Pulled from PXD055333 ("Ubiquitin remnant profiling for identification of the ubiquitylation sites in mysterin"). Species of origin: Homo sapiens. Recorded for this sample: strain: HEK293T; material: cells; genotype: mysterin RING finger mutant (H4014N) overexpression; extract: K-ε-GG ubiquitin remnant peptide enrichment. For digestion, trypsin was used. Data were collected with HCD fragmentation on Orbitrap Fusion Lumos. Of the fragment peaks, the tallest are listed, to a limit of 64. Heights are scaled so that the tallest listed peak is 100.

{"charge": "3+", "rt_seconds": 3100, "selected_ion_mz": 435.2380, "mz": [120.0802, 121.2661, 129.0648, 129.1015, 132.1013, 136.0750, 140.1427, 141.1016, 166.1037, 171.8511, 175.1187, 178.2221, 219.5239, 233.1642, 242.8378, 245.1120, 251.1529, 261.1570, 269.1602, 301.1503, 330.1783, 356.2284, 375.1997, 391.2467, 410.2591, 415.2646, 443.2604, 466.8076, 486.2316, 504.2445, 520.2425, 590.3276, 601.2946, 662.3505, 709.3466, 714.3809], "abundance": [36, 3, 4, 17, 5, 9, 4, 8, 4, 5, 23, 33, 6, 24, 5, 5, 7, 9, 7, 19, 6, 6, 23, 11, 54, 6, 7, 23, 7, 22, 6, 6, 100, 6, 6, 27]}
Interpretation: LFSK(+114.04)LPEAER
Posterior probability: 0.99
Also possible: none close
Theoretical neutral mass: 1302.6932 Da; Mass error: -0.8 ppm; Explained intensity: 57%; Bond coverage: 6 of 9; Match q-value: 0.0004; Protein match: Protein Aster-A (GRAMD1A, Q96CP6); Location: 96-105; Protein's organism: Homo sapiens; Neutral mass: 1302.692 Da; Stretches of unproven order: L1-F2, S3-K4, A8-E9
Labelled peaks: 601.29 y5, 120.08 immonium F, 714.38 y6, 233.16 a2, 175.12 y1, 375.20 y3, 504.24 y4, 301.15 y5^2, 261.16 b2, 486.23 y4-18, 443.26 SK(+114.04)L internal, 590.33 b4, 330.18 b3-18, 356.23 K(+114.04)L internal